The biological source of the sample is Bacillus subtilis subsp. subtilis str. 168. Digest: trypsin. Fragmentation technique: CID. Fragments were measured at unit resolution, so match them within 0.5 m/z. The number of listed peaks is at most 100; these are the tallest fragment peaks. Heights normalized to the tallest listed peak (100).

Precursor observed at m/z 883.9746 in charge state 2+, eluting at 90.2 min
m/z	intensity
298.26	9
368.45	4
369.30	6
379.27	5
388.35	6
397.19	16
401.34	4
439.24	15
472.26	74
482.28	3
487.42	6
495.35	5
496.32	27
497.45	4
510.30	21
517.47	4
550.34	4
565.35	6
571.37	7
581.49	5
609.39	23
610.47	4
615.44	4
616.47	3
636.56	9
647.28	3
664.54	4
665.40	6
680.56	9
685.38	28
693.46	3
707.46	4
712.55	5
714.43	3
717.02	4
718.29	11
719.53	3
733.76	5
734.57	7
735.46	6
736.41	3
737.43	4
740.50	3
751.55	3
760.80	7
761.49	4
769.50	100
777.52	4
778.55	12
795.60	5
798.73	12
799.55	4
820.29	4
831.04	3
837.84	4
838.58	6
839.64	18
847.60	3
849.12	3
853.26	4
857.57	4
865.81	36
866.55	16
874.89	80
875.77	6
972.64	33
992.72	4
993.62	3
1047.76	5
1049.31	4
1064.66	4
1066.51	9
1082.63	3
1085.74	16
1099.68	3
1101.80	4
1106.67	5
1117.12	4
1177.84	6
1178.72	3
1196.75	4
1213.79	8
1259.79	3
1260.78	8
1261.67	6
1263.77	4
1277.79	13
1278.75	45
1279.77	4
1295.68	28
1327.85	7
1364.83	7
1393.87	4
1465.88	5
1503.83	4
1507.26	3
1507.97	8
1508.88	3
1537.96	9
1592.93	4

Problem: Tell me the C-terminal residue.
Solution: Residue: arginine (R).

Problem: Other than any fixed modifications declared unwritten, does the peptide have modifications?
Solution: None.

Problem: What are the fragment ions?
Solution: 472.26 y4, 571.37 y5, 685.38 y6, 798.73 y7, 972.64 y9, 1085.74 y10, 1213.79 y11, 1327.85 y12, 1537.96 y14, 769.50 y14^2, 795.60 b7, 1082.63 b10, 1295.68 b12, 1592.93 b15, 665.40 b6-17, 777.52 b7-18, 778.55 b7-17, 1064.66 b10-18, 1277.79 b12-18, 1278.75 b12-17, 1503.83 b14-18, 874.89 p-18^2, 799.55 y7 isotope, 1279.77 b12-17 isotope

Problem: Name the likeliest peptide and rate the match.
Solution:
  QTPLNQLSSINVPEAR, probability 0.99

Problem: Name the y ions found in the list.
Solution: y4, y5, y6, y7, y9, y10, y11, y12 and y14.